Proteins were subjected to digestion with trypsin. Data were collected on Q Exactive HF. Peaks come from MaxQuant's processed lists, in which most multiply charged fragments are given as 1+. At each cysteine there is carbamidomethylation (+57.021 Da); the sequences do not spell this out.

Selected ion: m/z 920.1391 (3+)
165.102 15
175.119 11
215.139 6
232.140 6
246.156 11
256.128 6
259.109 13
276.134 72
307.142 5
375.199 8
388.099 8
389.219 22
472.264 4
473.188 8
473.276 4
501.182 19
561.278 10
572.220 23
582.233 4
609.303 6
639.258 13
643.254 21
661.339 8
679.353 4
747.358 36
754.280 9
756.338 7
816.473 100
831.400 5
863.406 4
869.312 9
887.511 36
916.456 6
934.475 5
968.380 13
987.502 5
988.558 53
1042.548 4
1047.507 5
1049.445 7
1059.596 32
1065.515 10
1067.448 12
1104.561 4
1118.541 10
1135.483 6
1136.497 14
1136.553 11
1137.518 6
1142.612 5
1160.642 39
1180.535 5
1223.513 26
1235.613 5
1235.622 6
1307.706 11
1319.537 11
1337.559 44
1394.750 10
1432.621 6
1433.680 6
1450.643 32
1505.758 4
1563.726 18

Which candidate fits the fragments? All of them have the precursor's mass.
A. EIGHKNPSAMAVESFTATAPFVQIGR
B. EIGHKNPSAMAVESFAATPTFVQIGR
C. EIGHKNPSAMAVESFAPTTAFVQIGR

A: EIGHKNPSAMAVESFTATAPFVQIGR.

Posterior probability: 99%
Ions assigned: 816.473 y7, 988.558 y9, 1160.642 y11, 887.511 y8, 1059.596 y10, 1136.553 b11, 175.119 y1, 1307.706 y12, 1394.750 y13, 1065.515 b10, 1118.541 b11-H2O, 661.339 b6-H2O, 609.303 b12-H2O(2+), 256.128 PSA internal, 215.139 a2, 1235.622 b12, 916.456 b9-H2O, 1433.680 b14-H2O, 232.140 y2, 1047.507 b10-H2O, 934.475 b9, 679.353 b6